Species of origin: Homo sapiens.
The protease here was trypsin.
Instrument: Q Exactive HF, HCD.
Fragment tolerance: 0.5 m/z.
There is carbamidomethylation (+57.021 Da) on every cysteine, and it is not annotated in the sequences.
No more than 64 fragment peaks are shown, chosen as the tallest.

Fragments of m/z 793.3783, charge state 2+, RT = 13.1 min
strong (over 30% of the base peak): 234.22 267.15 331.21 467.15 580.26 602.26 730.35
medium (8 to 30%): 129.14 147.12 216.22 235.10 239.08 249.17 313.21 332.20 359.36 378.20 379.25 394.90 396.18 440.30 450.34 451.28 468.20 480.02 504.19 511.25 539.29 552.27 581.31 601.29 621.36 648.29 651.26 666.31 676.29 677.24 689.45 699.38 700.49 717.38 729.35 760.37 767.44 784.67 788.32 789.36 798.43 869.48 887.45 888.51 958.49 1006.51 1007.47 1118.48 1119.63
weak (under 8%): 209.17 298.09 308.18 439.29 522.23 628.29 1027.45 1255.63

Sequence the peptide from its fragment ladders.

Precursor at m/z 793.3783 and 2+, hence neutral mass 1584.742 Da.

y ladder, read from the C-terminal end, beginning with water plus a proton (19.018):
y1 147.12: +128.10 = K/Q
y2 234.22: +87.10 = S
y3 331.21: +96.99 = P
y5 628.29: +297.08 = maybe C(+57.02) + H; order not shown
y7 798.43: +170.14 = maybe A + V, or G + L/I; order not shown
y8 869.48: +71.05 = A
y9 1006.51: +137.03 = H
y10 1119.63: +113.12 = L/I
Step from the final y ion to the whole peptide (MH+): 466.12 = a gap (residues unknown)

With a proton (1.007) as the starting point, the b ladder from the N-terminus reads:
b2 267.15: +266.14 = maybe E + H; order not shown
b3 396.18: +129.03 = E
b4 467.15: +70.97 = A
b5 580.26: +113.11 = L/I
b6 717.38: +137.12 = H
b7 788.32: +70.94 = A
b8 887.45: +99.13 = V
b9 958.49: +71.04 = A
b10 1118.48: +159.99 = C(+57.02)
b11 1255.63: +137.15 = H
Last b ion to whole peptide (MH+, less water): 312.11 = possibly R + R

Together the steps give <266.14>EALHAVACHPS(K/Q), with each open stretch written as its mass. Any L could be I.

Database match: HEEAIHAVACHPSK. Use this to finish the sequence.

266.14 Da is HE, whose residues add up to 266.102.
Its calculated mass is 1584.747 Da, and the precursor gives 1584.742.

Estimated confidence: 99%
Matched peaks:
ion	m/z
y1-18	129.14
y1	147.12
y2	234.22
a2	239.08
b2-18	249.17
b2	267.15
y3-18	313.21
y3	331.21
b3-18	378.20
b7^2	394.90
b3	396.18
a4	439.29
y4-17	451.28
b4	467.15
a5	552.27
b5	580.26
b5+i	581.31
y5	628.29
a6	689.45
y6 or b6-18	699.38
b6	717.38
a7	760.37
precursor-18^2	784.67
b7	788.32
y7	798.43
y8	869.48
b8	887.45
b8+i	888.51
b9	958.49
y9	1006.51
y9+i	1007.47
b10	1118.48
y10	1119.63
b11	1255.63